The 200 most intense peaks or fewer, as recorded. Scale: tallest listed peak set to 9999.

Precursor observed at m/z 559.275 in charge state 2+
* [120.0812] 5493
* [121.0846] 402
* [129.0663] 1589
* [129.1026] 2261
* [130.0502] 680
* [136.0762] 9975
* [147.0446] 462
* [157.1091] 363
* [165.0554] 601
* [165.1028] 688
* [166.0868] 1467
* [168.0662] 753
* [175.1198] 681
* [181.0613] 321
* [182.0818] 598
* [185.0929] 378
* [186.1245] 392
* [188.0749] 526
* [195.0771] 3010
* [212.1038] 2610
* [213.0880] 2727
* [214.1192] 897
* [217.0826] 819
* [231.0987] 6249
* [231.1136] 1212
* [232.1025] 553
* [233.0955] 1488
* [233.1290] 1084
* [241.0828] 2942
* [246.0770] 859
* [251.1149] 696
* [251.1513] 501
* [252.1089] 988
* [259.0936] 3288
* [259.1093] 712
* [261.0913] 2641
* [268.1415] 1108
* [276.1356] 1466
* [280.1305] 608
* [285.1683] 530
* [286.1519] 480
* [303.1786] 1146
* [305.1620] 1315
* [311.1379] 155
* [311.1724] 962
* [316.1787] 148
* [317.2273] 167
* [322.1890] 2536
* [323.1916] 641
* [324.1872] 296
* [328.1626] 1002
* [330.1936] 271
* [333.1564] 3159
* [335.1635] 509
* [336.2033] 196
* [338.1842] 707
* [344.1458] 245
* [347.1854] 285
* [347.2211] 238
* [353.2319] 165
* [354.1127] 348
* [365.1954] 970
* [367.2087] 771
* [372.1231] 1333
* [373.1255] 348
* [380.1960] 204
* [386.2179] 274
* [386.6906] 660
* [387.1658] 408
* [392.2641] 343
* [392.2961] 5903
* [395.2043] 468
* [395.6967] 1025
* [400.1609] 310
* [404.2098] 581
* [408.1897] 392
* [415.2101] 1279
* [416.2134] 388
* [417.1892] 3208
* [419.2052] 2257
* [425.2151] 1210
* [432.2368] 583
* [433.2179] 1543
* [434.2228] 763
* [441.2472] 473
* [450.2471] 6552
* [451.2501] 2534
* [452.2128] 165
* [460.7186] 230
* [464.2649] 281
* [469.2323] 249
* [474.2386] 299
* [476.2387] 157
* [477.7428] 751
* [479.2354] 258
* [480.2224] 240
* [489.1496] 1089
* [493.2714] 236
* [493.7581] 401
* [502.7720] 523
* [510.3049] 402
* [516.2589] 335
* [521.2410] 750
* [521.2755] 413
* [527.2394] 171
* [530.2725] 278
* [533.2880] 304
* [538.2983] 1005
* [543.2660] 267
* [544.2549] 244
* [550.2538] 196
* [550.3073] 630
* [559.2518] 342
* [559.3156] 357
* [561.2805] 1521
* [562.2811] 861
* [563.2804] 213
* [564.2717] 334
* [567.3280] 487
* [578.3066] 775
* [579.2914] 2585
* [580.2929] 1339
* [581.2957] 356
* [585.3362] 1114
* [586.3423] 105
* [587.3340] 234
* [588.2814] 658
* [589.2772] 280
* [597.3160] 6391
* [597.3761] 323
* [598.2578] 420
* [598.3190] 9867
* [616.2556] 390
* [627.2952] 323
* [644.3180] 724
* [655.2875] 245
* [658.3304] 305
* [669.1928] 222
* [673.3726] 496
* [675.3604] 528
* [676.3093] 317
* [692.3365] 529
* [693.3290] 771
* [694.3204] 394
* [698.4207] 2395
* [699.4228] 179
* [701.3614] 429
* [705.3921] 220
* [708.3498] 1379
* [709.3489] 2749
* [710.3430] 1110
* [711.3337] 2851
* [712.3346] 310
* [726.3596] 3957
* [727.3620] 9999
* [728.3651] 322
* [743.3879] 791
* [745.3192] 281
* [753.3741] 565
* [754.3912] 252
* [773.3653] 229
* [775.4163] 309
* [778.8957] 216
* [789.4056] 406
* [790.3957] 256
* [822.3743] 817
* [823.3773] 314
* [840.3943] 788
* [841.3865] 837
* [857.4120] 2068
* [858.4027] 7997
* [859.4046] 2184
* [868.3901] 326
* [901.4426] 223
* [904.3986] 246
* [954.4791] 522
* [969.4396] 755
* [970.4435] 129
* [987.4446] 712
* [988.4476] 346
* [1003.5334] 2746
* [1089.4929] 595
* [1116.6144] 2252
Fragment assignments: 120.0812 immonium F, 121.0846 immonium F+i, 136.0762 immonium Y, 166.0868 y1, 233.1290 a2, 280.1305 y2, 400.1609 y3-NH3, 417.1892 y3, 469.2323 y8-NH3²⁺, 474.2386 b4, 477.7428 y8²⁺, 530.2725 y4, 588.2814 b5, 627.2952 y5-NH3, 644.3180 y5, 673.3726 a6, 701.3614 b6, 726.3596 y6-NH3, 743.3879 y6, 840.3943 y7-NH3, 954.4791 y8
Possible identities:
* YPNVNIHNF (prob. 0.99)
Mods: none
Protein match: Spectrin beta chain, non-erythrocytic 1 (SPTBN1, Q01082)
Protein positions: 190-198
Taxon: Homo sapiens
Observed mass: 1116.535 Da

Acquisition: Sample: Homo sapiens. Sample details: material: lung tumor tissue; clinical group: non-small cell lung carcinoma; extract: MHC class I immunoprecipitation (W6/32), eluted peptides. Peptides analyzed as is, no protease digest. The instrument used was orbitrap.